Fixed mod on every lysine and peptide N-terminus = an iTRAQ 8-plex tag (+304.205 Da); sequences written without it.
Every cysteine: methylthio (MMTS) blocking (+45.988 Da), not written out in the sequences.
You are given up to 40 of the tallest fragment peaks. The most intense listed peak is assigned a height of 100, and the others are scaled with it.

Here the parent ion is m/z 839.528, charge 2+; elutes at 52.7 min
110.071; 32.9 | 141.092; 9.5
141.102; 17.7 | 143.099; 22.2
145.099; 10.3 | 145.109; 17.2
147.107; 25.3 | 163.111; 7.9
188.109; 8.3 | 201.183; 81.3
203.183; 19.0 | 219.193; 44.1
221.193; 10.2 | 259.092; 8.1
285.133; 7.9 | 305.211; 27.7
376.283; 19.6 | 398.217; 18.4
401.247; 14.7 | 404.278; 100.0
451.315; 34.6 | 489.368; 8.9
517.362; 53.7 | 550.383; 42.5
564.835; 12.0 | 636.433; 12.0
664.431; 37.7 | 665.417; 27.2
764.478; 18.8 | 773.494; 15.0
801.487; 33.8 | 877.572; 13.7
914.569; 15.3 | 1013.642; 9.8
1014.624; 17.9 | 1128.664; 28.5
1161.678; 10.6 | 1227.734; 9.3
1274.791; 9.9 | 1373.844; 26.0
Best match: VLFHLVDVK
Estimated confidence: near certain, 99%
Calculated monoisotopic mass: 1677.0439 Da
Matched intensity: 62%
Bond coverage: 8 of 8
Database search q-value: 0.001
Protein match: Cystatin domain-containing protein (T4A_4712, A0A0V1FVZ1)
Protein positions: 55-63
Taxon: Trichinella pseudospiralis
Observed mass: 1677.041 Da
Ions assigned:
110.071	imm. H
285.133	internal FH
305.211	whole tag
376.283	a1
398.217	internal LFH
401.247	b4++
404.278	b1
451.315	y1
489.368	a2
517.362	b2
550.383	y2
564.835	b7++
636.433	a3
664.431	b3
764.478	y4
773.494	a4
801.487	b4
914.569	b5
1013.642	b6
1014.624	y6
1128.664	b7
1161.678	y7
1227.734	b8

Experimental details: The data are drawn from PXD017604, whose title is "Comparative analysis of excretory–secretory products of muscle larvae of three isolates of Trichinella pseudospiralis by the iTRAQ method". The origin of the sample is Trichinella pseudospiralis. Sample details: material: excretory-secretory products of muscle larvae; time: muscle larva stage; isolates mixed: USA, Australia, Russia (2 channels each). The proteins had been digested by trypsin. The mass spectrometer used for acquisition was Q Exactive.